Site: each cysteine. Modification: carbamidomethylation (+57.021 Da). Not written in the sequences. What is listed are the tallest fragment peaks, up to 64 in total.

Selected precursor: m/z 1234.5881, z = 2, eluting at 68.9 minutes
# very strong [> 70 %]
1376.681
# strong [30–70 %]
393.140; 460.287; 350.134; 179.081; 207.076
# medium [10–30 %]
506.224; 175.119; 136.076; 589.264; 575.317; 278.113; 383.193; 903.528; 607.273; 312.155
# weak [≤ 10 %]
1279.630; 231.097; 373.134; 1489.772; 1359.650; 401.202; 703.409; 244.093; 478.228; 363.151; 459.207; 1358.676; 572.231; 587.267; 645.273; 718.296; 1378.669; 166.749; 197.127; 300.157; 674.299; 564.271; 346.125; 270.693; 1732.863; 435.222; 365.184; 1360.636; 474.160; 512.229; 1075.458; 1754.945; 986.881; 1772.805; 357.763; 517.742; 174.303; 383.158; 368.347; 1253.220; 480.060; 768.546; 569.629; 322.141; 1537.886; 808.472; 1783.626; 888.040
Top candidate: [Carbamyl]-YADLTEDQLPSCESLKDTIAR
Probability correct: 99%
From protein: Phosphoglycerate mutase 1 (PGAM1, P18669) | Location: 142-162 | Species: Homo sapiens | Order taken from the database: D7-Q8, S11-E13, S14-L15, T18-A20
Peaks accounted for: 136.076 is immonium Y, 175.119 is y1, 179.081 is a1, 207.076 is b1, 231.097 is int. TE, 244.093 is int. DQ, 278.113 is b2, 300.157 is int. ADL, 346.125 is int. TED, 373.134 is int. EDQ, 393.140 is b3, 401.202 is int. ADLT, 459.207 is int. DLTE, 460.287 is y4, 478.228 is a4, 506.224 is b4, 575.317 is y5, 589.264 is b5-H2O, 607.273 is b5, 703.409 is y6, 903.528 is y8, 1075.458 is b9-NH3, 1279.630 is y11, 1358.676 is y12-H2O, 1359.650 is y12-NH3, 1376.681 is y12, 1489.772 is y13, 1732.863 is y15

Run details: The sample comes from Homo sapiens. Sample details: clinical group: histologically normal; time: adult; material: CD8+ T cells; extract: basic reversed-phase peptide fractionation; method: basic reversed-phase fractionation, LTQ Orbitrap Velos; fraction: 12. The proteins were cleaved with trypsin. Fragmentation was carried out by HCD.